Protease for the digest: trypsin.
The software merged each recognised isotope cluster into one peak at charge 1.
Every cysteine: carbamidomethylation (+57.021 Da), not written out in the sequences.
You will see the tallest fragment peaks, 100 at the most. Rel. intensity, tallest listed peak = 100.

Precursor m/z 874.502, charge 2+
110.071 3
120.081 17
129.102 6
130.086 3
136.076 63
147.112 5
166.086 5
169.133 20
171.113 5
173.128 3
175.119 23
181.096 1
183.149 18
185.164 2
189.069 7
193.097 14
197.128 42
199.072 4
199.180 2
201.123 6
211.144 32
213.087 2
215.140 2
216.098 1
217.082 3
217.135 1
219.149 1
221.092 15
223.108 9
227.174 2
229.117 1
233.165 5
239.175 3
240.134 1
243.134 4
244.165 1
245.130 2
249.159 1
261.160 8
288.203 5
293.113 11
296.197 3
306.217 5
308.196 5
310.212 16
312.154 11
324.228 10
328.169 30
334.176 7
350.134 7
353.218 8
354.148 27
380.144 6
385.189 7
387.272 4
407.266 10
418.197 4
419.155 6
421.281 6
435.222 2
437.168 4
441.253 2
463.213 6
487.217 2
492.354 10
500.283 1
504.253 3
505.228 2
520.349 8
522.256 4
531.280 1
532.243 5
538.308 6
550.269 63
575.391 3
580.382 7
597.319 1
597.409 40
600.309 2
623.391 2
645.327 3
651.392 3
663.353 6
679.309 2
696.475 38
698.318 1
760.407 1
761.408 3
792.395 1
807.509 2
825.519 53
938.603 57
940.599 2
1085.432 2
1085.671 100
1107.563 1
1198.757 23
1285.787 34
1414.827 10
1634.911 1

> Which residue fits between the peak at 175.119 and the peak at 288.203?
For a gap of 113.084, the match is leucine or isoleucine (L/I), with residue mass 113.084.

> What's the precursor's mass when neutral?
It comes to 1746.989 Da, via (m/z − 1.00728) × 2.

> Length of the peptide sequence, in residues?
Length: 15 residues.

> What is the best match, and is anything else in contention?
IGYESLFIEVPIVIR
Confidence in the match: secure
Could also be: none close

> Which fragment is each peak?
{"y1": 175.119, "y2": 288.203, "y3": 387.272, "y5": 597.409, "y6": 696.475, "y7": 825.519, "y8": 938.603, "y9": 1085.671, "y10": 1198.757, "y11": 1285.787, "y12": 1414.827, "y14": 1634.911, "b2": 171.113, "b3": 334.176, "y5-NH3": 580.382, "y7-H2O": 807.509, "b5-H2O": 532.243, "b6-H2O": 645.327, "b7-H2O": 792.395, "internal VP-CO": 169.133, "internal SL-CO": 173.128, "internal PI-CO": 183.149, "internal GY-CO": 193.097, "internal VP": 197.128, "internal ES-H2O": 199.072, "internal SL": 201.123, "internal PI": 211.144, "internal IE-CO": 215.140, "internal ES": 217.082, "internal GY": 221.092, "internal EV": 229.117, "internal LF-CO": 233.165, "internal IE": 243.134, "internal LF": 261.160, "internal YE": 293.113, "internal VPI": 310.212, "internal GYE": 350.134, "internal YES": 380.144, "internal GYES": 437.168, "F immonium": 120.081, "Y immonium": 136.076}

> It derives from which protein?
Eukaryotic translation initiation factor 3 subunit H (LOC126911027, A0A2H1UZY3, Spodoptera frugiperda), residues 172 to 186; number of other genes with the same peptide: 1.

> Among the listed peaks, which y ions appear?
y1, y2, y3, y5, y6, y7, y8, y9, y10, y11, y12 and y14.

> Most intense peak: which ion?
The ion observed at m/z 1085.671 is y9. It represents the last 9 residues (FIEVPIVIR), charge 1+.

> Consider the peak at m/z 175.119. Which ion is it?
The signal at m/z 175.119 is annotated y1: the last residue (R), charge 1+.